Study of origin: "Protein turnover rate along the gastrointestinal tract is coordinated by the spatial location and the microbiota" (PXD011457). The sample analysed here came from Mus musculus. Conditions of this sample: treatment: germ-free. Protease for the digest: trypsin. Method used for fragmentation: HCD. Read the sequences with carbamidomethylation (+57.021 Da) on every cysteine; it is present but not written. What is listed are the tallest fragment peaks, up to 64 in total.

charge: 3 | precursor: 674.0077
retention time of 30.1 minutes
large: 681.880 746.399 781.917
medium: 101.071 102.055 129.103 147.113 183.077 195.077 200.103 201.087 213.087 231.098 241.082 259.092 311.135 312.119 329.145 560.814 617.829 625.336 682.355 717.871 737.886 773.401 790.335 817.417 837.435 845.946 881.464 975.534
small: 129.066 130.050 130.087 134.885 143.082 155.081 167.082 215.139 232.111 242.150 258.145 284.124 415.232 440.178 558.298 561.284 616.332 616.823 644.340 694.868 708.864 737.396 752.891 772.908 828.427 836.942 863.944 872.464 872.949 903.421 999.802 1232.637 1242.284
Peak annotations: 147.113 (y1+) | 560.814 (y8++) | 625.336 (y9++) | 681.880 (y10++) | 746.399 (y11++) | 781.917 (y12++) | 845.946 (y13++) | 881.464 (y14++) | 259.092 (b2+) | 129.103 (y1-H2O+) | 130.087 (y1-NH3+) | 258.145 (y2-H2O+) | 415.232 (y3-NH3+) | 975.534 (y7-NH3+) | 1232.637 (y9-NH3+) | 616.332 (y9-H2O++) | 616.823 (y9-NH3++) | 737.396 (y11-H2O++) | 737.886 (y11-NH3++) | 772.908 (y12-H2O++) | 773.401 (y12-NH3++) | 836.942 (y13-H2O++) | 837.435 (y13-NH3++) | 872.464 (y14-H2O++) | 241.082 (b2-H2O+) | 312.119 (b3-H2O+) | 440.178 (b4-H2O+) | 102.055 (a1+) | 231.098 (a2+) | 183.077 (EA-H2O internal) | 200.103 (AQ internal) | 201.087 (EA internal) | 242.150 (LQ internal) | 311.135 (EAQ-H2O internal) | 329.145 (EAQ internal) | 101.071 (Imm-Q)
What it could be:
1. EEAQAEIEQYRLQREK	0.99
Modifications: none
Formula: C85H138N26O31
Calculated mass: 2019.0021 Da
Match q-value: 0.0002
Taxon: Mus musculus